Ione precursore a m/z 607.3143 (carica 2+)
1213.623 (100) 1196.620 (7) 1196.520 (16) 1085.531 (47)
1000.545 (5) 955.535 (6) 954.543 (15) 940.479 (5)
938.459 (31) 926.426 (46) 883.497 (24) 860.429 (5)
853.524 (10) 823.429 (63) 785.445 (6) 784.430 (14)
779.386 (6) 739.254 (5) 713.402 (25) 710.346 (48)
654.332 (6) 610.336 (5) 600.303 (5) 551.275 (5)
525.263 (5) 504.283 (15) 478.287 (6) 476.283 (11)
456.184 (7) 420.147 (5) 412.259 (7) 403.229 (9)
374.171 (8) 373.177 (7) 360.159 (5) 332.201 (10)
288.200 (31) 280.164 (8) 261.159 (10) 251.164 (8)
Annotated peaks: parent = 1213.62, y7 = 823.43, y6 = 710.35, y9 = 1085.53, b8 = 926.43, y8 = 938.46, y2 = 288.20, b4 = 504.28, y3 = 403.23, b3-NH3 = 374.17
Proposed peptides:
1) KFDLGSYDIR - 99%
Molecular formula: C55H84N14O17
Mass error: +0.1 ppm
Share of listed intensity explained: 61%
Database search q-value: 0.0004

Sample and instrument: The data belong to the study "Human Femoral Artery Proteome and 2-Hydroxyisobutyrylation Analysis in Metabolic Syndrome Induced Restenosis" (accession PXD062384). This one is from Homo sapiens. Tissue ground in liquid nitrogen, lysed in Triton X-100 buffer with protease inhibitors, acetone precipitated, trypsin digested, reduced and alkylated, desalted on Strata X SPE; Khib peptide enrichment for the modification analysis; timsTOF Pro LC-MS/MS. The protease used was trypsin. The mass spectrometer was timsTOF Pro. Note that fragments of known charge are reported as if singly charged.